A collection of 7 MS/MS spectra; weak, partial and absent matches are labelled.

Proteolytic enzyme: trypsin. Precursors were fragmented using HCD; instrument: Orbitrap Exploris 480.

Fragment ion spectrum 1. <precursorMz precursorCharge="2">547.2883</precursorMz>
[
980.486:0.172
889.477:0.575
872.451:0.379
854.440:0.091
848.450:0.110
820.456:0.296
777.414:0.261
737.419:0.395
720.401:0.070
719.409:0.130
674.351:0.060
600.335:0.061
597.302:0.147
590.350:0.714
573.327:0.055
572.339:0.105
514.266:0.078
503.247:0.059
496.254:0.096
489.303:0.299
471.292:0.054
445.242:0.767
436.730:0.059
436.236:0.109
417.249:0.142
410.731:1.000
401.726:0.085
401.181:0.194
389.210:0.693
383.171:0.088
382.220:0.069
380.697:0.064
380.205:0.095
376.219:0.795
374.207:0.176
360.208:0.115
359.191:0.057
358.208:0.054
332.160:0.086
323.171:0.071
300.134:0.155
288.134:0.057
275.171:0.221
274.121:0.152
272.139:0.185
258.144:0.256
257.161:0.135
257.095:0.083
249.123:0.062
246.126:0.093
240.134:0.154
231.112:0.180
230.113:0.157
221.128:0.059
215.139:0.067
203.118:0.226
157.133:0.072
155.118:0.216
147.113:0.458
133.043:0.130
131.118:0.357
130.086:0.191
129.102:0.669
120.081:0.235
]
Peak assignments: [(120.081, "imm(F)"), (129.102, "y1-H2O"), (130.086, "y1-NH3"), (133.043, "imm(C(cam))"), (147.113, "y1"), (203.118, "int(T[Dehydrated]F-CO)"), (215.139, "int(TI)"), (221.128, "int(FT-CO)"), (230.113, "int(TQ)"), (231.112, "int(T[Dehydrated]F)"), (246.126, "a2"), (249.123, "int(FT)"), (257.161, "y2-H2O"), (258.144, "y2-NH3"), (274.121, "b2"), (275.171, "y2"), (332.160, "int(T[Dehydrated]FT)"), (358.208, "y3-H2O"), (359.191, "y3-NH3"), (360.208, "y6-H2O++"), (376.219, "y3"), (401.726, "y7-H2O++"), (410.731, "y7++"), (445.242, "int(T[Dehydrated]FTI)"), (471.292, "y4-H2O"), (489.303, "y4"), (572.339, "y5-H2O"), (573.327, "y5-NH3"), (590.350, "y5"), (719.409, "y6-H2O"), (737.419, "y6"), (820.456, "y7"), (980.486, "y8")]
Call: LC[Carbamidomethyl]T[Dehydrated]FTITQK, fairly confident

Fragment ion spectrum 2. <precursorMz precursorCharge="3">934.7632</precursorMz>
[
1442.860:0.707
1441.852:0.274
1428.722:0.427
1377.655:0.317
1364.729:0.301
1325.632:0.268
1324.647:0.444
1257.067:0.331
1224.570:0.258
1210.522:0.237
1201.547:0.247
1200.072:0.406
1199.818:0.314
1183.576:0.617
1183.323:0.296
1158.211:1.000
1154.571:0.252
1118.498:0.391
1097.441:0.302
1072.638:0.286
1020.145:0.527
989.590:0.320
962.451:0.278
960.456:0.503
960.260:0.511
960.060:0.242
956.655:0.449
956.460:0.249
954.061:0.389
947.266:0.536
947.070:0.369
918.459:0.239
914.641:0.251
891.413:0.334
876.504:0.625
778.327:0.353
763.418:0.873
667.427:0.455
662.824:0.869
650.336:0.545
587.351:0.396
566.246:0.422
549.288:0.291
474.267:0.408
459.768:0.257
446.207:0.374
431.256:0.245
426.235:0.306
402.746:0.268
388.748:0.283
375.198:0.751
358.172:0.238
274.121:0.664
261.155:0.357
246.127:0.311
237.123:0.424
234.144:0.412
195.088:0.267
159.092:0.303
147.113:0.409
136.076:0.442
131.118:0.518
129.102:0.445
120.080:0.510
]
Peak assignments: [(129.102, "y1-H2O"), (147.113, "y1"), (246.127, "a2"), (261.155, "y2"), (274.121, "b2"), (358.172, "y3-NH3"), (375.198, "y3"), (426.235, "y7++"), (474.267, "y4"), (587.351, "y5"), (891.413, "y16-NH3++")]
Call: IC[Carbamidomethyl]QDC[Carbamidomethyl]DLVALLEDDSGM[Oxidation]ELLVNNK, carrying a sodium ion in place of a proton (+21.982 Da) at an undetermined site, tentative

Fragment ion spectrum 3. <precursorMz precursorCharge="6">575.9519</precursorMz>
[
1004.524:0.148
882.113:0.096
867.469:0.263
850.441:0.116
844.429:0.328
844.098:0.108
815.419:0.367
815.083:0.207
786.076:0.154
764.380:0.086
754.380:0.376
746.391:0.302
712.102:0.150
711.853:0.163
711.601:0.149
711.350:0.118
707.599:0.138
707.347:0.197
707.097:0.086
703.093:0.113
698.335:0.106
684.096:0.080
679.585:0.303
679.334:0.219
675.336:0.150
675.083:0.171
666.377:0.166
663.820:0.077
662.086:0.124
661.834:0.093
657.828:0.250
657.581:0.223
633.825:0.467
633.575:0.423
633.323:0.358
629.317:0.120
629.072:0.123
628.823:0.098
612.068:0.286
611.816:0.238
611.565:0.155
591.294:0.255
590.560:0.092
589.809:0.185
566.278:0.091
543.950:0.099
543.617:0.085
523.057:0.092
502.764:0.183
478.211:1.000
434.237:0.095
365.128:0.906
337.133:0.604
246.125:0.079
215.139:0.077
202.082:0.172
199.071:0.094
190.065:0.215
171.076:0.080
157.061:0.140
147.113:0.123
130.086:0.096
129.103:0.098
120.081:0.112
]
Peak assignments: [(120.081, "imm(F)"), (129.103, "y1-H2O"), (130.086, "y1-NH3"), (147.113, "y1"), (190.065, "a1"), (202.082, "int(SN)"), (215.139, "int(LT)"), (337.133, "a2"), (365.128, "b2"), (434.237, "y7++"), (478.211, "b3"), (502.764, "y8++"), (543.617, "y13+++"), (543.950, "y13+++ isotope"), (591.294, "b4"), (666.377, "y11++"), (746.391, "y12++"), (754.380, "y6"), (786.076, "y19+++"), (815.083, "y20+++"), (815.419, "y20+++ isotope"), (844.098, "y21+++"), (850.441, "y14++"), (867.469, "y7"), (882.113, "y22+++"), (1004.524, "y8")]
Call: [Carbamidomethyl]-C[Carbamidomethyl]FLLESNSSSVRWQAHC[Carbamidomethyl]LTLHIYRNSSK, leaning

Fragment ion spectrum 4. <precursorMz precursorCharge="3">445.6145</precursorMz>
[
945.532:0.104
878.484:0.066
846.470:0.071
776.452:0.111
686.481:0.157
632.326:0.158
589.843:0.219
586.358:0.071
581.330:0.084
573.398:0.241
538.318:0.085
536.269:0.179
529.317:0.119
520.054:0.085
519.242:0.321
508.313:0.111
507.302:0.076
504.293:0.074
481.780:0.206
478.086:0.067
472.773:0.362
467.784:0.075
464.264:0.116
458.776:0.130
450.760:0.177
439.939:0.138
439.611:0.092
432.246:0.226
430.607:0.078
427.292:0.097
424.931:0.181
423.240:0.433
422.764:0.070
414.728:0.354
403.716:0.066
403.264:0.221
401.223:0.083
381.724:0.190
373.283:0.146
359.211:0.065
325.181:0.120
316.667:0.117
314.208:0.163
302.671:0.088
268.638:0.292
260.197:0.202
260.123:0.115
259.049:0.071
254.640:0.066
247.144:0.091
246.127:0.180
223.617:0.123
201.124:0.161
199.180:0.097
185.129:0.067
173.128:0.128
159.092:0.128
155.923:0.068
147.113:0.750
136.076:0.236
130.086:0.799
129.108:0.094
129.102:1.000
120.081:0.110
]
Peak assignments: [(129.102, "y1-H2O"), (130.086, "y1-NH3"), (147.113, "y1"), (173.128, "int(TV-CO)"), (201.124, "int(TV)"), (260.123, "b4-NH3++"), (260.197, "y2"), (268.638, "b4++"), (314.208, "int(LTV)"), (316.667, "b5-NH3++"), (325.181, "b5++"), (373.283, "y3"), (381.724, "b6++"), (423.240, "b7-H2O++"), (427.292, "int(LLTV)"), (432.246, "b7++"), (439.611, "precursor-H2O+++"), (439.939, "precursor-NH3+++"), (472.773, "b8-H2O++"), (481.780, "b8++"), (519.242, "b4-NH3"), (529.317, "b9-H2O++"), (536.269, "b4"), (538.318, "b9++"), (573.398, "y5"), (632.326, "b5-NH3"), (686.481, "y6"), (945.532, "b8-NH3")]
Call: QGRH[Carbamidomethyl]LLTVLLK, tentative or [Carbamidomethyl]-QGRHLLTVLLK, doubtful
The site of the modification is ambiguous.

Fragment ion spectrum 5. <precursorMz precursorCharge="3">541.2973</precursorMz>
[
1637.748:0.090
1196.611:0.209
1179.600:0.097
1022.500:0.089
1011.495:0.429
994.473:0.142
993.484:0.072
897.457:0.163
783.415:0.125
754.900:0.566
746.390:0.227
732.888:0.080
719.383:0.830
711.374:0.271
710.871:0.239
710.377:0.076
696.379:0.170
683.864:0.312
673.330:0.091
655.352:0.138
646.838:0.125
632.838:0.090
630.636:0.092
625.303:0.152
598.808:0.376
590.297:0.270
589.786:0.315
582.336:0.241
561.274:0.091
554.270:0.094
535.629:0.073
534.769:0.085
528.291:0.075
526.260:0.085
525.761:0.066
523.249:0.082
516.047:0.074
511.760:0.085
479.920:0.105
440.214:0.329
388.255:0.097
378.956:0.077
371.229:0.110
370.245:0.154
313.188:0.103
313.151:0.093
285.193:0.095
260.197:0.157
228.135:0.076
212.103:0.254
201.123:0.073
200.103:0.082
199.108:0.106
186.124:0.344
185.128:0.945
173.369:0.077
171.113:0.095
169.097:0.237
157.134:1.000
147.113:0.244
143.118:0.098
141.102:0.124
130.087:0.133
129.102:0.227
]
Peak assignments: [(129.102, "y1-H2O"), (130.087, "y1-NH3"), (143.118, "int(GI-CO)"), (147.113, "y1"), (157.134, "a2"), (171.113, "int(GI)"), (185.128, "b2"), (200.103, "int(AAG)"), (260.197, "y2"), (285.193, "a4"), (313.188, "b4"), (370.245, "y3-H2O"), (371.229, "y3-NH3"), (388.255, "y3"), (479.920, "y13+++"), (582.336, "y5"), (590.297, "y10-NH3++"), (598.808, "y10++"), (646.838, "y11-NH3++"), (655.352, "y11++"), (673.330, "b13-NH3++"), (683.864, "y12++"), (696.379, "y6"), (710.377, "y13-H2O++"), (710.871, "y13-NH3++"), (711.374, "y13-NH3++ isotope"), (719.383, "y13++"), (746.390, "y14-NH3++"), (754.900, "y14++"), (783.415, "y7"), (897.457, "y8"), (993.484, "y9-H2O"), (994.473, "y9-NH3"), (1011.495, "y9"), (1196.611, "y10")]
Call: IAAGIK[Carbamidomethyl]NNSNGHQLK, leaning

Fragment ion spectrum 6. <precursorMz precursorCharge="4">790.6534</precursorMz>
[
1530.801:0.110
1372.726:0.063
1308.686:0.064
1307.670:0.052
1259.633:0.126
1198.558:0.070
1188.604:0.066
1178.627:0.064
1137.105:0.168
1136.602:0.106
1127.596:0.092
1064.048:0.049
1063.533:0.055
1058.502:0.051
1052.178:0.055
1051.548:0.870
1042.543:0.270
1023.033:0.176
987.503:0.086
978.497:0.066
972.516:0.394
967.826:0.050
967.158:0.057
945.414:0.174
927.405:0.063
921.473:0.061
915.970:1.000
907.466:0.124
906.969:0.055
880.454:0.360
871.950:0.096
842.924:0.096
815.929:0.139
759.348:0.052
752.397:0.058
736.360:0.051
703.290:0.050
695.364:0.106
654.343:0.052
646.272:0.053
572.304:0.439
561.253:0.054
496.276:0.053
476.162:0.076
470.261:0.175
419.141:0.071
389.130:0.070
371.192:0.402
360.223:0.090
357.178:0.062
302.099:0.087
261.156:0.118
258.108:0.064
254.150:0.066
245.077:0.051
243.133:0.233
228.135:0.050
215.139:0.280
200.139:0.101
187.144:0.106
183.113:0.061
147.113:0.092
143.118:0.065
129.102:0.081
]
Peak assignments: [(129.102, "y1-H2O"), (147.113, "y1"), (200.139, "int(QV-CO)"), (215.139, "a2"), (228.135, "int(QV)"), (243.133, "b2"), (245.077, "int(DE)"), (258.108, "int(EQ)"), (261.156, "y2"), (302.099, "int(DEG)"), (357.178, "int(EQV)"), (360.223, "y3"), (371.192, "b3"), (389.130, "int(SDEG)"), (419.141, "int(SSDE)"), (470.261, "b4"), (572.304, "y5"), (654.343, "y11++"), (759.348, "b7"), (815.929, "y14++"), (871.950, "y15-NH3++"), (880.454, "y15++"), (906.969, "y16-H2O++"), (907.466, "y16-NH3++"), (915.970, "y16++"), (927.405, "b9-H2O"), (945.414, "b9"), (967.158, "b27+++"), (972.516, "y17++"), (1023.033, "y18++"), (1042.543, "y19-H2O++"), (1051.548, "y19++"), (1058.502, "b10"), (1127.596, "y21-H2O++"), (1136.602, "y21++"), (1137.105, "y21++ isotope"), (1178.627, "y10"), (1198.558, "b12-H2O"), (1307.670, "y11")]
Call: LEQVSSDEGIGTLAEN[Ammonia-loss]LLEALREHPDVNK, leaning

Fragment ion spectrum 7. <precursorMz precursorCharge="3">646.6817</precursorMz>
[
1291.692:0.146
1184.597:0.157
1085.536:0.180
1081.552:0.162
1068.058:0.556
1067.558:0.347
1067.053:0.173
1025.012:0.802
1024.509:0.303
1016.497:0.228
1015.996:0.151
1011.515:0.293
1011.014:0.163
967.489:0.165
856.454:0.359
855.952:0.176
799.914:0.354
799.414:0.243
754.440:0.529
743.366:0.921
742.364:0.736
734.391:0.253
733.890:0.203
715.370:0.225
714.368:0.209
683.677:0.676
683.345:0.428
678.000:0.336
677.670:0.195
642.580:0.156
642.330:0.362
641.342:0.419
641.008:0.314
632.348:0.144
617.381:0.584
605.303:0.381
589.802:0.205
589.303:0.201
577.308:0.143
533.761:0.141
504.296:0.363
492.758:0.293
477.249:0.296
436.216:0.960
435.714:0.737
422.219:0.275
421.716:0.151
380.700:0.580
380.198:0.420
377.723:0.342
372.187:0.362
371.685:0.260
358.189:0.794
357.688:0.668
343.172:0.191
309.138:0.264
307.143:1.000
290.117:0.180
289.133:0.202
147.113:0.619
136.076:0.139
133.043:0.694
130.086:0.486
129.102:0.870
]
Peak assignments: no ion series assigned
Call: no reliable match